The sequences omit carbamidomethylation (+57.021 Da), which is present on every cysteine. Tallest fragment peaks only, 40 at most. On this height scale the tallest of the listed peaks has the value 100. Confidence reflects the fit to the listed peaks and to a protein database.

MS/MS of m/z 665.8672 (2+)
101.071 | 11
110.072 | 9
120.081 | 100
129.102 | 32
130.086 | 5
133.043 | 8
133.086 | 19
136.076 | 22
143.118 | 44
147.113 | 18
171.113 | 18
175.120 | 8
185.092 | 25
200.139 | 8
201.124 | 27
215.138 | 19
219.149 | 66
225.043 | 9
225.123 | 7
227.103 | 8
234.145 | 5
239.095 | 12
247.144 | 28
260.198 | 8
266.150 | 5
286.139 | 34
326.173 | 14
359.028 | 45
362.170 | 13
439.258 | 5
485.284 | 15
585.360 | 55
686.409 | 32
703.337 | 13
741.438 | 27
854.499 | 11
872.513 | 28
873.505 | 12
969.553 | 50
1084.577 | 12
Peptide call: VFDPSVTPEVLK
P(correct): 0.99
Mods: none | Chemical formula: C62H99N13O19 | Theoretical neutral mass: 1329.7180 Da | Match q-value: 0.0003 | Order taken from the database: V1-F2, S5-V6, P8-V10
Fragment matches:
m/z 147.113: y1
m/z 260.198: y2
m/z 585.360: y5
m/z 686.409: y6
m/z 872.513: y8
m/z 969.553: y9
m/z 485.284: y9(2+)
m/z 1084.577: y10
m/z 247.144: b2
m/z 362.170: b3
m/z 129.102: y1-H2O
m/z 130.086: y1-NH3
m/z 854.499: y8-H2O
m/z 219.149: a2
m/z 185.092: internal PS
m/z 201.124: internal VT
m/z 227.103: internal PE
m/z 326.173: internal PEV
m/z 439.258: internal PEVL
m/z 120.081: immonium F

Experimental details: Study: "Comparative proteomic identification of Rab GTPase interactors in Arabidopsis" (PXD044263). Material from Arabidopsis thaliana was analysed. enzyme=trypsin. The data come from Q Exactive.